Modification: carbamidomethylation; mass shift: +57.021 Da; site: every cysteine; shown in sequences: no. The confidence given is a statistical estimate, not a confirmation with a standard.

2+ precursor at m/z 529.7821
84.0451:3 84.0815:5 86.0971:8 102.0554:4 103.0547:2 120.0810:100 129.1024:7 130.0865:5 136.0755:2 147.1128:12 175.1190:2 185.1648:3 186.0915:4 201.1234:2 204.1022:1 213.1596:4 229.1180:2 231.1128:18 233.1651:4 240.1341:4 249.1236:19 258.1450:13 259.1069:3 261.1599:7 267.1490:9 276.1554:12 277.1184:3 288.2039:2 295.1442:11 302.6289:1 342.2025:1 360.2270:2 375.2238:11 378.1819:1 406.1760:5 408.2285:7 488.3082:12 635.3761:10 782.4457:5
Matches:
1) EFFFLVEK [0.99]
Formula: C54H75N9O13
Monoisotopic mass: 1057.5484 Da
Error: +1.1 ppm
Intensity explained: 89%
Bond coverage: 6 of 7
Order taken from the database: E1-F2
Fragment ions: 84.05 imm. E-H2O, 84.08 imm. K-NH3, 86.10 imm. L/I, 102.06 a1, 120.08 imm. F, 129.10 y1-H2O, 130.09 y1-NH3, 147.11 y1, 185.16 internal LV-CO, 201.12 internal VE-CO, 213.16 internal LV, 229.12 internal VE, 233.17 internal FL-CO, 249.12 a2, 258.15 y2-H2O, 259.11 b2-H2O, 261.16 internal FL, 267.15 internal FF-CO, 276.16 y2, 277.12 b2, 295.14 internal FF, 342.20 internal LVE, 360.23 internal FLV, 375.22 y3, 406.18 b3-H2O, 408.23 internal FFL, 488.31 y4, 635.38 y5, 782.45 y6

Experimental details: The sample was prepared from Echinococcus multilocularis. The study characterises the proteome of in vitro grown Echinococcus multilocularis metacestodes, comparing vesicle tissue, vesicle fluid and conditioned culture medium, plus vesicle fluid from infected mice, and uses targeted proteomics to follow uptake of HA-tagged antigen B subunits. The sample: material: metacestode vesicle tissue; method: nanoLC C18, Q Exactive, data-dependent label-free. The digestion used trypsin. Tandem mass spectra were obtained by HCD.